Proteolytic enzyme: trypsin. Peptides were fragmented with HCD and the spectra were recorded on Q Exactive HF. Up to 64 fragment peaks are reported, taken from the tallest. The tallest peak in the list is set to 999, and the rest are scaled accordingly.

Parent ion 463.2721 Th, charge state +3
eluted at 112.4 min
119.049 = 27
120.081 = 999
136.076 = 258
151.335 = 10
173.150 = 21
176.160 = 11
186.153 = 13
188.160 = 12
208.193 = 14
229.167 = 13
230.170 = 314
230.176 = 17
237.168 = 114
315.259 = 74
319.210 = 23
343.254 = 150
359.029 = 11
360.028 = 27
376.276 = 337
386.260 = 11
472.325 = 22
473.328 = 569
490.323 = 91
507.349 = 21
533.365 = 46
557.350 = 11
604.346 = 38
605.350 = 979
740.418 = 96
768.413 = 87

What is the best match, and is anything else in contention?
[TMT6plex]-LFDYFPK[TMT6plex]
Certainty: 0.99

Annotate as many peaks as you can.
immonium F 120.081
immonium Y 136.076
intact tag 230.170
y2²⁺ 237.168
a1 315.259
b1 343.254
y1 376.276
y2 473.328
b2 490.323
b3 605.350
a4 740.418
b4 768.413

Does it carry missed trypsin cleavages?
No.

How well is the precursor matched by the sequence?
Calculation gives m/z 463.2724, hence an error of -0.6 ppm.

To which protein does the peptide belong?
Cytochrome c1, heme protein, mitochondrial (CYC1, P08574), residues 171 to 177.